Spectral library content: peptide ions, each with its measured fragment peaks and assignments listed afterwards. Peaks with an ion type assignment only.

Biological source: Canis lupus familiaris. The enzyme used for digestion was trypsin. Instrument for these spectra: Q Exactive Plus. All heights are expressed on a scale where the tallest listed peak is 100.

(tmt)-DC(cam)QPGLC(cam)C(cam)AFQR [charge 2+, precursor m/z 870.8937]
101.0715 [12] [imm. Q]
112.0870 [16] [imm. R-NH3]
120.0809 [51] [imm. F]
133.0429 [38] [imm. C(cam)]
155.0813 [13] [internal PG]
158.0922 [14] [y1-NH3]
175.1186 [83] [y1]
226.1184 [10] [internal QP]
230.1698 [100] [cleaved tag]
232.0751 [9] [internal C(cam)A]
276.1339 [11] [internal FQ]
286.1504 [28] [y2-NH3]
303.1772 [13] [y2]
321.0695 [13] [internal C(cam)C(cam)]
345.1969 [92] [b1]
392.1063 [15] [internal C(cam)C(cam)A]
428.1955 [14] [internal PGLC(cam)]
433.2202 [10] [y3-NH3]
477.2318 [41] [a2]
505.2270 [56] [b2]
521.2797 [11] [y4]
605.2908 [67] [a3]
633.2856 [94] [b3]
659.2652 [9] [internal PGLC(cam)C(cam)A]
681.3080 [12] [y5]
787.3576 [34] [b5]
841.3530 [12] [y6]
861.8888 [10] [precursor-H2O^2+]
862.3765 [33] [precursor-NH3^2+]
900.4447 [31] [b6]
1011.4387 [13] [y8]
1060.4689 [13] [b7]
1091.4728 [12] [y9-NH3]
1108.5007 [94] [y9]
1220.5084 [12] [b8]
1236.5562 [13] [y10]
1291.5389 [10] [b9]
1396.5896 [41] [y11]
1566.6559 [14] [b11]
Confidence: high, 99%

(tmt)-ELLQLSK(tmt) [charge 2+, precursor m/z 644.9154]
101.0713 [27] [imm. Q]
102.0553 [6] [imm. E]
230.1701 [100] [cleaved tag]
331.2180 [21] [a1]
359.2123 [49] [b1]
376.2755 [53] [y1]
444.2988 [11] [a2]
463.3077 [25] [y2]
472.2985 [34] [b2]
576.3924 [20] [y3]
585.3807 [22] [b3]
636.4018 [11] [precursor-NH3^2+]
685.4399 [7] [a4]
687.4254 [6] [y4-NH3]
704.4502 [18] [y4]
713.4392 [30] [b4]
817.5338 [21] [y5]
826.5236 [11] [b5]
913.5533 [5] [b6]
930.6143 [15] [y6]
Confidence: high, 99%

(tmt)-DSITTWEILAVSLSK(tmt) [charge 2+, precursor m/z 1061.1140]
159.0916 [18] [imm. W]
230.1700 [100] [cleaved tag]
345.1970 [23] [b1]
376.2747 [38] [y1]
432.2306 [32] [b2]
463.3050 [25] [y2]
517.3193 [16] [a3]
527.2986 [8] [b3-H2O]
545.3141 [23] [b3]
646.3615 [19] [b4]
663.4222 [32] [y4]
729.3930 [17] [b5-H2O]
747.3998 [21] [b5]
762.4907 [21] [y5]
833.5211 [23] [y6]
905.4865 [8] [a6]
933.4791 [13] [b6]
946.6037 [23] [y7]
1052.6097 [12] [precursor-NH3^2+]
1175.5980 [21] [b8]
1188.7301 [10] [y9]
1288.6796 [13] [b9]
1359.7096 [10] [b10]
Confidence: high, 99%

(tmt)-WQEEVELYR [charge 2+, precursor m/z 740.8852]
101.0714 [6] [imm. Q]
102.0553 [17] [imm. E]
112.0872 [9] [imm. R-NH3]
136.0755 [49] [imm. Y]
158.0923 [17] [y1-NH3]
159.0920 [6] [imm. W]
175.1188 [77] [y1]
229.1180 [7] [internal EV]
230.1700 [100] [cleaved tag]
258.1084 [5] [internal QE]
321.1555 [23] [y2-NH3]
338.1816 [11] [y2]
388.2539 [13] [a1]
416.2500 [22] [b1]
434.2400 [7] [y3-NH3]
451.2693 [23] [y3]
544.3078 [16] [b2]
673.3522 [18] [b3]
679.3765 [16] [y5]
731.8811 [5] [precursor-H2O^2+]
732.3751 [6] [precursor-NH3^2+]
774.4026 [7] [a4]
802.3920 [40] [b4]
808.4183 [11] [y6]
873.4622 [5] [a5]
901.4622 [22] [b5]
937.4670 [8] [y7]
1030.5040 [42] [b6]
1047.5165 [5] [y8-H2O]
1048.5005 [6] [y8-NH3]
1065.5253 [16] [y8]
1143.5902 [15] [b7]
Confidence: high, 99%

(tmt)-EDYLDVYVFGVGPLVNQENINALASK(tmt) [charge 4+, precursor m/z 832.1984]
120.0809 [58] [imm. F]
136.0756 [100] [imm. Y]
155.0816 [12] [internal GP]
183.1491 [9] [internal PL-CO]
205.0972 [7] [internal FG]
211.1442 [9] [internal PL]
228.1339 [4] [internal NI]
230.1697 [26] [cleaved tag]
235.1440 [6] [internal VY-CO]
243.1088 [6] [internal NQ]
263.1394 [5] [internal VY]
268.1655 [4] [internal GPL]
304.1652 [4] [internal VFG]
367.2325 [4] [internal VGPL]
372.1538 [5] [internal NQE]
376.2755 [29] [y1]
424.2559 [5] [internal PLVN]
463.3078 [45] [y2]
474.2406 [9] [b2]
534.3446 [60] [y3]
552.3106 [4] [internal PLVNQ]
637.3032 [10] [b3]
647.4292 [19] [y4]
718.4686 [12] [y5]
750.3809 [9] [b4]
815.4829 [4] [y6-NH3]
865.4149 [58] [b5]
945.5875 [4] [y7]
964.4811 [59] [b6]
1059.6359 [7] [y8]
1127.5455 [43] [b7]
1226.6039 [11] [b8]
Confidence: high, 99%

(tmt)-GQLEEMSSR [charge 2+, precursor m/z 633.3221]
101.0714 [5] [imm. Q]
102.0554 [21] [imm. E]
104.0533 [14] [imm. M]
112.0871 [13] [imm. R-NH3]
158.0923 [18] [y1-NH3]
175.1189 [50] [y1]
230.1702 [100] [cleaved tag]
245.1218 [8] [y2-NH3]
259.1952 [5] [a1]
262.1492 [5] [y2]
287.1925 [10] [b1]
332.1569 [11] [y3-NH3]
387.2520 [7] [a2]
415.2491 [23] [b2]
463.1915 [7] [y4-NH3]
480.2240 [27] [y4]
500.3333 [5] [a3]
528.3349 [17] [b3]
609.2607 [12] [y5]
624.3171 [11] [precursor-H2O^2+]
657.3776 [29] [b4]
758.4259 [9] [a5]
786.4208 [38] [b5]
851.3842 [5] [y7]
917.4609 [10] [b6]
Confidence: high, 99%